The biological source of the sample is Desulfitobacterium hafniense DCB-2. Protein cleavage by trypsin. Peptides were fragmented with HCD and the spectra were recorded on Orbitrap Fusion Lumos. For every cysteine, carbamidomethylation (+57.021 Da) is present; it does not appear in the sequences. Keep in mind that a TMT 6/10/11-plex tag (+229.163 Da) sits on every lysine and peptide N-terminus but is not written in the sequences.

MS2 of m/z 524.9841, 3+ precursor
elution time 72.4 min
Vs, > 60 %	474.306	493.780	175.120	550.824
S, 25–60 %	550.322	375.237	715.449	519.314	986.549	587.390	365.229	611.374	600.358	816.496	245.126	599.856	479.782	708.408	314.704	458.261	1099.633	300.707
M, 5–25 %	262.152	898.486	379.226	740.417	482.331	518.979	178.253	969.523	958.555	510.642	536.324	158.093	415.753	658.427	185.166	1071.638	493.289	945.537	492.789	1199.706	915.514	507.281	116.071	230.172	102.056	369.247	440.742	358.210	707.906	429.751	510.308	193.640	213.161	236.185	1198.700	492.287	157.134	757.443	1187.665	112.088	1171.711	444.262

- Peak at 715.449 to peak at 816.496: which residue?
  The spacing comes out at 101.047. That corresponds to threonine (T), residue mass 101.048.

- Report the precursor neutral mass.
  That works out to 1571.930 Da: (m/z − 1.00728) × 3.

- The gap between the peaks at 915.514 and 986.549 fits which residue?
  It works out to 71.035, which fits alanine (A) (residue mass 71.037).

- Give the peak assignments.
  E immonium (102.056) | R-NH3 immonium (112.088) | y1-NH3 (158.093) | y1 (175.120) | int IV-CO (185.166) | b1++ (193.640) | int IV (213.161) | intact tag (230.172) | y2-NH3 (245.126) | y2 (262.152) | b3++ (314.704) | y3-NH3 (358.210) | y3 (375.237) | b4++ (379.226) | b5++ (429.751) | b6++ (458.261) | y4 (474.306) | b2-NH3 (482.331) | b7++ (493.780) | precursor-H2O+++ (518.979) | b8++ (550.322) | b8++ isotope (550.824) | y5 (587.390) | b9++ (599.856) | b9++ isotope (600.358) | b3-NH3 (611.374) | y6 (658.427) | y7 (715.449) | b4-NH3 (740.417) | b4 (757.443) | y8 (816.496) | b6-NH3 (898.486) | b6 (915.514) | y9 (945.537) | a7 (958.555) | b7-NH3 (969.523) | b7 (986.549) | a8 (1071.638) | b8 (1099.633) | y11 (1187.665) | b9 (1198.700)

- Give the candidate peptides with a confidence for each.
  RLEETGAIVISR (prob. 99%)

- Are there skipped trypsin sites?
  1, on the C-terminal side of R1.

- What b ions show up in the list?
  b1, b3, b4, b5, b6, b7, b8 and b9.

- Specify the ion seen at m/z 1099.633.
  m/z 1099.633 is labelled b8, which refers to the first 8 residues (RLEETGAI), charge 1+.

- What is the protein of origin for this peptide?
  Flagellar motor switch protein FliG (Dhaf_4149, B8FTR5), residues 315 to 326.